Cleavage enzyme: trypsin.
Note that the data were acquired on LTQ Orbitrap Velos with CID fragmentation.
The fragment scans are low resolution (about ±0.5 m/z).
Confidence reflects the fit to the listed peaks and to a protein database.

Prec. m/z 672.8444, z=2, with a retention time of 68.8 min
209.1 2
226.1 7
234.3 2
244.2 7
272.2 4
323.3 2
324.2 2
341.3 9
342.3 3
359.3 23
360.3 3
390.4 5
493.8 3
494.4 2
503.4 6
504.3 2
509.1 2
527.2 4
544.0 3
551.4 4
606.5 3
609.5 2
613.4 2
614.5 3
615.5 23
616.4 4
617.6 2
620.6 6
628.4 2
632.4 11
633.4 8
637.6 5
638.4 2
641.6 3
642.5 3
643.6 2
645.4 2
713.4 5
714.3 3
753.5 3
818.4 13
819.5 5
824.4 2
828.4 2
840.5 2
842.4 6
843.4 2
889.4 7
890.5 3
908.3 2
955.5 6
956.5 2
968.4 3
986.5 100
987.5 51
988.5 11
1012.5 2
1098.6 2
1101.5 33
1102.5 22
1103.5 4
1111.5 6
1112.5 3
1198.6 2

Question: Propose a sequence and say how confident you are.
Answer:
  DKDPAWEIGVSK, 0.99

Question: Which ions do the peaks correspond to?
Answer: 234.3 -> y2; 503.4 -> y5; 632.4 -> y6; 818.4 -> y7; 889.4 -> y8; 986.5 -> y9; 493.8 -> y9++; 1101.5 -> y10; 551.4 -> y10++; 615.5 -> y11++; 244.2 -> b2; 359.3 -> b3; 527.2 -> b5; 713.4 -> b6; 842.4 -> b7; 955.5 -> b8; 1012.5 -> b9; 1111.5 -> b10; 1198.6 -> b11; 226.1 -> b2-H2O; 341.3 -> b3-H2O; 824.4 -> b7-H2O; 360.3 -> b3 isotope; 504.3 -> y5 isotope; 714.3 -> b6 isotope; 819.5 -> y7 isotope; 843.4 -> b7 isotope; 890.5 -> y8 isotope; 956.5 -> b8 isotope; 987.5 -> y9 isotope; 1102.5 -> y10 isotope; 1112.5 -> b10 isotope

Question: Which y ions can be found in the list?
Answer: y2, y5, y6, y7, y8, y9, y10 and y11.

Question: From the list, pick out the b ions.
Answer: b2, b3, b5, b6, b7, b8, b9, b10 and b11.

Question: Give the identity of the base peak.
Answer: The ion observed at m/z 986.5 is y9. It represents the last 9 residues (PAWEIGVSK), charge 1+.